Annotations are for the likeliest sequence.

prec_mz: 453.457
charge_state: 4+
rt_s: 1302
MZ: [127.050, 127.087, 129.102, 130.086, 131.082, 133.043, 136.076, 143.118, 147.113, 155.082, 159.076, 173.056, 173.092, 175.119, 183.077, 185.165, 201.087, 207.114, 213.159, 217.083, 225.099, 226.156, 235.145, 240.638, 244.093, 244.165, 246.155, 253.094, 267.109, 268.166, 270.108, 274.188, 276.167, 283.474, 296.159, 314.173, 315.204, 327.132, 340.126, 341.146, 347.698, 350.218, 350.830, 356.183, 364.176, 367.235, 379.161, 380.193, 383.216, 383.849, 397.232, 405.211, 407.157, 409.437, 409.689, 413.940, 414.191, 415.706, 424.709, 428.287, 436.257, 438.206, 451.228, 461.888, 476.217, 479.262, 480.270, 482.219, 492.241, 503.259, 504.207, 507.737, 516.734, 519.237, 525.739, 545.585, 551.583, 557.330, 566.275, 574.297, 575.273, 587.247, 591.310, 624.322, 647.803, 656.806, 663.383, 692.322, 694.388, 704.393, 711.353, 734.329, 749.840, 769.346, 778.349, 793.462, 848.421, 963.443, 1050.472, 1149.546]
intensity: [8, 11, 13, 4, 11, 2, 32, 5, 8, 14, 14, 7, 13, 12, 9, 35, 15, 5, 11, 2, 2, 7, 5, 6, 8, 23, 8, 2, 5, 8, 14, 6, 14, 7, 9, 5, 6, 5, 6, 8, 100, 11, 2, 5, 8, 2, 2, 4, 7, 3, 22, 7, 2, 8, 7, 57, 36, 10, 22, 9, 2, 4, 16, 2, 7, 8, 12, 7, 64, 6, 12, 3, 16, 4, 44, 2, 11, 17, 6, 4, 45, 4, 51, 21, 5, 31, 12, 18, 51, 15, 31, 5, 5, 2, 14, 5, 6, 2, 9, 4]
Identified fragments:
175.119	y1
246.155	y2
383.216	y3
480.270	y4
240.638	y4++
624.322	y6
711.353	y7
356.183	y7++
848.421	y8
424.709	y8++
283.474	y8+++
963.443	y9
482.219	y9++
1050.472	y10
525.739	y10++
350.830	y10+++
1149.546	y11
575.273	y11++
383.849	y11+++
656.806	y12++
438.206	y12+++
692.322	y13++
461.888	y13+++
749.840	y14++
778.349	y15++
519.237	y15+++
551.583	y16+++
413.940	y16++++
159.076	b2
415.706	y8-H2O++
516.734	y10-H2O++
566.275	y11-H2O++
647.803	y12-H2O++
769.346	y15-H2O++
131.082	a2
244.093	int. GDA
270.108	int. PGD
327.132	int. GPGD
340.126	int. SDH
341.146	int. PGDA
407.157	int. GDAY
504.207	int. PGDAY
136.076	Y immonium
414.191	y16++++ M+1
Likeliest peptide: TGPGDAYVSDHSGSPHAR (prob. 99%)
Modifications: none
Molecular formula: C75H111N25O28
Calculated mass: 1809.8030 Da
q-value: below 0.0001
Protein: Succinate dehydrogenase hydrophobic membrane anchor subunit (sdhD, A0ABX6EGN9)
Observed mass: 1809.799 Da
Order not fixed by the main ion series: T1-G2, G13-S14
Apparently also in the isolation window: EAIVSETR (2+, m/z 452.74): b2 201.087, y2 276.167, b3 314.173, y3 405.211, y4 492.241, y5 591.310, y6 704.393

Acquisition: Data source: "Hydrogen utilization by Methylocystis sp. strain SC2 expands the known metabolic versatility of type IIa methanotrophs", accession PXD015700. Sample origin: Methylocystis hydrogenophila. The study tests whether the type IIa methanotroph Methylocystis sp. strain SC2 can use hydrogen together with methane to raise biomass and protein yield. Cultures were grown at different CH4/O2 ratios with or without added H2, and their proteomes were compared by label-free proteomics. Sample details: strain: SC2; material: cells. Digestion of the proteins employed trypsin. The instrument in this experiment was Q Exactive.